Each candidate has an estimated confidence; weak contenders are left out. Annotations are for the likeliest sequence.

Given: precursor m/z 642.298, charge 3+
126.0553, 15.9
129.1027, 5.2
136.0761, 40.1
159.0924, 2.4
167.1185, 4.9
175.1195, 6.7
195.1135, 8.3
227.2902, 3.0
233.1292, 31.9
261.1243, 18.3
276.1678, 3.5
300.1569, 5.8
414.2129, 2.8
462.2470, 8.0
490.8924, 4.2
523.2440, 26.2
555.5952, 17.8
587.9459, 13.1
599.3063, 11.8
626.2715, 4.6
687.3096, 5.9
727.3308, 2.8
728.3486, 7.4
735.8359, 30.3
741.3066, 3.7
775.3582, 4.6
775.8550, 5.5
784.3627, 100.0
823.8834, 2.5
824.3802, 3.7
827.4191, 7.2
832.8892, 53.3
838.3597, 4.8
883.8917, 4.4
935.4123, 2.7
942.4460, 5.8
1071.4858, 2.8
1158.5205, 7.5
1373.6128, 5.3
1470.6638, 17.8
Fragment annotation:
* 175.1195 = y1
* 276.1678 = y2
* 462.2470 = y3
* 599.3063 = y4
* 300.1569 = y4^2
* 728.3486 = y5
* 827.4191 = y6
* 414.2129 = y6^2
* 942.4460 = y7
* 1071.4858 = y8
* 1158.5205 = y9
* 1373.6128 = y11
* 687.3096 = y11^2
* 1470.6638 = y12
* 735.8359 = y12^2
* 784.3627 = y13^2
* 523.2440 = y13^3
* 832.8892 = y14^2
* 555.5952 = y14^3
* 587.9459 = y15^3
* 261.1243 = b2
* 775.3582 = y13-18^2
* 775.8550 = y13-17^2
* 823.8834 = y14-18^2
* 824.3802 = y14-17^2
* 233.1292 = a2
* 167.1185 = internal-PP-28
* 195.1135 = internal-PP
* 136.0761 = imm. Y
* 159.0924 = imm. W
Proposed sequence: YPPPPSQSEDVEHWTR [0.99]
Chemical formula: C86H121N23O28
Intensity explained: 90%
Precursor neutral mass: 1923.872 Da
Order taken from the database: S6-Q7

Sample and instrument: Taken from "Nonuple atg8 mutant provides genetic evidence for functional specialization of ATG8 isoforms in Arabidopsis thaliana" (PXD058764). Derived from Arabidopsis thaliana. Sample details: strain: Col-0; material: seedlings, 7-day-old; extract: streptavidin pull-down of biotinylated proteins, on-bead trypsin digest. Proteins were digested with trypsin. Data were collected with HCD fragmentation on Orbitrap Exploris 480.